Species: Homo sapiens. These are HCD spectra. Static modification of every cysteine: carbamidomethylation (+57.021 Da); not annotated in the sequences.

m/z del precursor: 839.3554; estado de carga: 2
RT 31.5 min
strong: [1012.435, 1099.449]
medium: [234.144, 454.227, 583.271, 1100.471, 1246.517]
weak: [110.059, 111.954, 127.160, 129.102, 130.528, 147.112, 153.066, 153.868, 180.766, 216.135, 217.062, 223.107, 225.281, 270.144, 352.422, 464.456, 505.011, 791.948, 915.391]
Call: SSLGSM(ox)SPSNMEGYSK
Estimated confidence: 90%
Also possible: none
Mods: oxidation on M6
Monoisotopic mass: 1676.7022 Da
Mass error: -3.5 ppm
Protein match: Coxsackievirus and adenovirus receptor (CXADR, P78310)
Location: 300-315
Order not fixed by the main ion series: S1-S7, S9-M11, G13-Y14
Peak assignments: 129.10 (y1-H2O), 147.11 (y1), 216.14 (y2-H2O), 234.14 (y2), 270.14 (b3-H2O), 454.23 (y4), 583.27 (y5), 915.39 (y8), 1012.44 (y9)